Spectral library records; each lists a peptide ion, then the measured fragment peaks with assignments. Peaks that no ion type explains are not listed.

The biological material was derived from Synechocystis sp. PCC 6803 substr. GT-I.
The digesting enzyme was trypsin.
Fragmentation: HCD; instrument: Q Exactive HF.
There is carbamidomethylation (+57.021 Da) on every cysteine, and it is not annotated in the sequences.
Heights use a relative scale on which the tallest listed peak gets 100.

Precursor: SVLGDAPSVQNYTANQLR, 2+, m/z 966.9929
159.113:11 = a2
175.119:16 = y1
185.165:8 = internal VL-CO
187.108:16 = b2
213.160:9 = internal VL
286.140:18 = internal LGD
357.177:4 = internal LGDA
454.231:9 = b5-H2O
525.267:8 = b6-H2O
530.305:8 = y4
601.348:15 = y5
695.858:42 = y12++
702.389:16 = y6
731.375:10 = y13++
865.454:14 = y7
979.497:23 = y8
1107.555:33 = y9
1206.614:9 = y10
1293.649:8 = y11
1390.710:100 = y12
1461.736:12 = y13
1633.781:11 = y15
Match confidence: 99%

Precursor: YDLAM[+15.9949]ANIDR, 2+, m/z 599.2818
86.097:100 = L/I immonium
136.076:96 = Y immonium
157.134:10 = internal LA-CO
175.119:40 = y1
185.129:10 = internal LA
201.123:10 = internal DL-CO
219.080:3 = internal AM[+15.9949]
229.118:9 = internal DL
251.103:31 = a2
279.098:79 = b2
290.146:14 = y2
300.155:4 = internal DLA
332.166:3 = internal LAM[+15.9949]
368.176:10 = y6++
392.182:23 = b3
403.230:9 = y3
428.238:5 = y8-CH4SO++
460.237:4 = y8++
463.221:7 = b4
517.274:21 = y4
567.284:3 = prec-CH4SO++
588.311:56 = y5
671.346:38 = y6-CH4SO
735.345:45 = y6
742.385:48 = y7-CH4SO
806.382:64 = y7
855.465:18 = y8-CH4SO
919.468:21 = y8
970.495:14 = y9-CH4SO
1034.499:20 = y9
Match confidence: 99%

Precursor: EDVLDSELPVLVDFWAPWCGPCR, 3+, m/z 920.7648
197.128:7 = internal PV
229.119:4 = internal LD
245.076:4 = b2
310.212:4 = internal LPV
432.203:4 = y3
466.697:19 = y7++
489.224:14 = y4
524.308:13 = internal PVLVD
649.255:5 = y5
788.330:8 = b7
835.327:7 = y6
883.404:5 = b8-H2O
901.414:18 = b8
932.386:100 = y7
1003.423:37 = y8
1189.504:18 = y9
1336.580:5 = y10
1451.597:7 = y11
Match confidence: 99%